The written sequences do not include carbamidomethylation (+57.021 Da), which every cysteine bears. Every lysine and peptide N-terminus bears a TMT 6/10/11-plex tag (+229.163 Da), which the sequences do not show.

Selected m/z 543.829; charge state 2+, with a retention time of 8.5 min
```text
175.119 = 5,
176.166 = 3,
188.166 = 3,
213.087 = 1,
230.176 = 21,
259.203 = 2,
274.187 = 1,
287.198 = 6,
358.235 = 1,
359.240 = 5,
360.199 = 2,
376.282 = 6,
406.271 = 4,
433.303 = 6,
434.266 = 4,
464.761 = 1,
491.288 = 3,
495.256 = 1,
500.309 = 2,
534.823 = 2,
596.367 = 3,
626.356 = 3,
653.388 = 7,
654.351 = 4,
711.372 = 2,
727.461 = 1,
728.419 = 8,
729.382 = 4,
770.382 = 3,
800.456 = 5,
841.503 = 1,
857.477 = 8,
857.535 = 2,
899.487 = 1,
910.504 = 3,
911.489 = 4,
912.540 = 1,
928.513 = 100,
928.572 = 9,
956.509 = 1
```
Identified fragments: y1 at 175.119, y3 at 359.240, b1 at 358.235, b3 at 500.309, b5 at 728.419, b6 at 841.503, b7 at 912.540, b4-NH3 at 596.367, p-H2O 2+ at 534.823
Shortlist:
#1 QAALDIAR | medium

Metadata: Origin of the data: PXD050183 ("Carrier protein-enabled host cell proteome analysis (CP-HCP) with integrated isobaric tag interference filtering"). In terms of species, the sample is from Escherichia coli. Sample conditions: strain: DH5-alpha; material: cell lysate digest; medium: LB broth. Enzyme used for proteolysis: trypsin. How were the spectra acquired? On Orbitrap Fusion, using HCD.